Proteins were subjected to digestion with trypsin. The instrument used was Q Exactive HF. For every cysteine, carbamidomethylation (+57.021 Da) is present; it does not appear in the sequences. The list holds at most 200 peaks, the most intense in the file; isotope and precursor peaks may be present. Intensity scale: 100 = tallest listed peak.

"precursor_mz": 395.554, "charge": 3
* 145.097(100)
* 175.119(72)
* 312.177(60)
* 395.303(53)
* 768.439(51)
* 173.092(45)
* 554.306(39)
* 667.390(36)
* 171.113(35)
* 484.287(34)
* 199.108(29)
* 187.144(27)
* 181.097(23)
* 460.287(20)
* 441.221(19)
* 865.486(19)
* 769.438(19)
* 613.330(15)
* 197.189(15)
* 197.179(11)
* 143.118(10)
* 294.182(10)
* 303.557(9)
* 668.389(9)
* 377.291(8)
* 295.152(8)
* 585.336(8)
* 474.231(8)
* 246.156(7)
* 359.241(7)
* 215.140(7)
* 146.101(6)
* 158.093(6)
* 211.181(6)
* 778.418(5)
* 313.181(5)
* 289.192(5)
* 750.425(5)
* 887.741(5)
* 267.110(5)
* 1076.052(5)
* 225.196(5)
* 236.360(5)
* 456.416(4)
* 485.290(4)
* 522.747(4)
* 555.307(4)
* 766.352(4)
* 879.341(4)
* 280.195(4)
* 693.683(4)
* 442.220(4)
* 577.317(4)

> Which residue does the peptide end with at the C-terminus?
Residue: arginine (R).

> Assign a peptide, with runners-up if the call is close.
TAFPTLLEHR
How sure: 99%

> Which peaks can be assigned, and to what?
{"175.12": "y1", "312.18": "y2", "441.22": "y3", "554.31": "y4", "667.39": "y5", "768.44": "y6", "865.49": "y7", "173.09": "b2", "158.09": "y1-NH3", "295.15": "y2-NH3", "750.43": "y6-H2O", "613.33": "b6-H2O", "145.10": "a2", "171.11": "int PT-CO", "181.10": "int PT-H2O", "187.14": "int TL-CO", "199.11": "int PT", "215.14": "int TL", "267.11": "int EH", "146.10": "a2 isotope", "313.18": "y2 isotope", "442.22": "y3 isotope", "555.31": "y4 isotope", "668.39": "y5 isotope", "769.44": "y6 isotope"}

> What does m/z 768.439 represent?
That peak, m/z 768.439, is y6: the last 6 residues (TLLEHR), charge 1+.

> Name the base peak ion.
mz=145.097; ion=a2; description=the first 2 residues (TA), charge 1+, minus CO

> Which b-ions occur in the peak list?
b2.

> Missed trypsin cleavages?
No missed sites.